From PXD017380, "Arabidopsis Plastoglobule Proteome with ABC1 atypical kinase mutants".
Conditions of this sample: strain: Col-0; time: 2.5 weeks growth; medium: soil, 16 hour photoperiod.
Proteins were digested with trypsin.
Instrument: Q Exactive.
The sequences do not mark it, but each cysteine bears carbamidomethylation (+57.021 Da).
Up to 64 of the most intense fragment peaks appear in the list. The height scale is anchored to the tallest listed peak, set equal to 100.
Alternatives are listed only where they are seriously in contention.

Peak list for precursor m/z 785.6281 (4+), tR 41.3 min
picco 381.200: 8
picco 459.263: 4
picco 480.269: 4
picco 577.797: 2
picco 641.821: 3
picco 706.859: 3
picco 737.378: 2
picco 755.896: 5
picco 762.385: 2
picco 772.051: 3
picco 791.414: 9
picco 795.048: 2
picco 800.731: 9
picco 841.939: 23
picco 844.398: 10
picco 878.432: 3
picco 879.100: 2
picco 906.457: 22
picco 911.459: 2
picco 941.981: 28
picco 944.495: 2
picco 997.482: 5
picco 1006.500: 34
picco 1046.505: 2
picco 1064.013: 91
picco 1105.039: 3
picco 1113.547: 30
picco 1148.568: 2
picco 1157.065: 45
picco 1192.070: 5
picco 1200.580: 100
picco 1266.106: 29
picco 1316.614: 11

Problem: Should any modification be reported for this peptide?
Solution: No, nothing to report.

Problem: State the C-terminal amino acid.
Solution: Arginine, i.e. R.

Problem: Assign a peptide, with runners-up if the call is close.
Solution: GFGFVTMSSVDEAETAVEKFNRYDLNGR, 0.99

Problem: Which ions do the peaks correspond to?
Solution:
| m/z | ion |
|---|---|
| 1200.580 | y21++ |
| 1064.013 | y18++ |
| 1157.065 | y20++ |
| 1006.500 | y17++ |
| 1113.547 | y19++ |
| 1266.106 | y22++ |
| 941.981 | y16++ |
| 841.939 | y14++ |
| 906.457 | y15++ |
| 1316.614 | y23++ |
| 844.398 | y22+++ |
| 800.731 | y21+++ |
| 791.414 | y13++ |
| 755.896 | y12++ |
| 1192.070 | y21-NH3++ |
| 1105.039 | y19-NH3++ |
| 577.797 | y9++ |

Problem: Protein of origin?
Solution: 31 kDa ribonucleoprotein, chloroplastic (CP31A, Q04836), residues 192 to 219; the same sequence is also encoded elsewhere (other genes: 2).

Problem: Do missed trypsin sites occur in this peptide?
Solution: n = 2; after K19 and R22.

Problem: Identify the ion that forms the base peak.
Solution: At m/z 1200.580 the ion is y21++, which denotes the last 21 residues (SSVDEAETAVEKFNRYDLNGR), charge 2+.

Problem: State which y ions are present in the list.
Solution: y9, y12, y13, y14, y15, y16, y17, y18, y19, y20, y21, y22 and y23.